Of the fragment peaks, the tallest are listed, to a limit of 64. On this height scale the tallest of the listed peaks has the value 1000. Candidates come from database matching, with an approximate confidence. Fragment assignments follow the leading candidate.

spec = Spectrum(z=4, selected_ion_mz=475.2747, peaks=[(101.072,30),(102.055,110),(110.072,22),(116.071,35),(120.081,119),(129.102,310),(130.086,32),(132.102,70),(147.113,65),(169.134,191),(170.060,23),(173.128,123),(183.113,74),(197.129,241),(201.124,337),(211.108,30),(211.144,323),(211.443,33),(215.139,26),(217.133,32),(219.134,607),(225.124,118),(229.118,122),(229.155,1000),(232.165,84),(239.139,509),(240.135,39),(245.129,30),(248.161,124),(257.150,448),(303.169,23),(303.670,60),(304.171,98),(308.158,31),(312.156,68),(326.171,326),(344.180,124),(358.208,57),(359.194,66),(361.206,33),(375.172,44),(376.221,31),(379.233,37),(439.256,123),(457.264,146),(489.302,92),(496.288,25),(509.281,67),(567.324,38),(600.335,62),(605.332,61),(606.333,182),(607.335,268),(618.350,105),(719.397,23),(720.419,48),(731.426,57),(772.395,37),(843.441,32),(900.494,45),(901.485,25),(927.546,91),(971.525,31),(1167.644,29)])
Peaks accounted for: y(1) at 147.113, y(2) at 248.161, y(3) at 376.221, y(4) at 489.302, y(5) at 618.350, y(6) at 731.426, y(8) at 927.546, b(5) at 567.324, b(7) at 843.441, b(8) at 971.525, b(10) at 1167.644, y(1)-H2O at 129.102, y(1)-NH3 at 130.086, y(2)-NH3(2+) at 116.071, y(3)-H2O at 358.208, y(3)-NH3 at 359.194, y(5)-H2O at 600.335, immonium Q at 101.072, immonium E at 102.055, immonium F at 120.081
Matches:
1. APRLEFEKPVIELQTK (prob. 0.90)
PTMs: none; Molecular formula: C87H144N22O25; Theoretical neutral mass: 1897.0673 Da; Explained intensity: 19%; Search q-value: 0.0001; Organism: Bacillus subtilis; Measured neutral mass: 1897.070 Da; Residues the ladder does not order: A1-E5, F6-E7, P9-V10

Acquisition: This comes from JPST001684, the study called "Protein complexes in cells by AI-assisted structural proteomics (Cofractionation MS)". organism=Bacillus subtilis subsp. subtilis str. 168. The study maps protein–protein interactions in Bacillus subtilis by combining in-cell crosslinking MS, co-fractionation MS and AlphaFold-Multimer structure prediction. In this co-fractionation dataset, lysates of cells crosslinked in vivo with DSSO and of untreated cells (three replicates each) were separated by size exclusion chromatography and fractions analysed by label-free LC-MS/MS to compare co-elution profiles. Sample details: strain: 168. Protease: trypsin. Recorded on Q Exactive.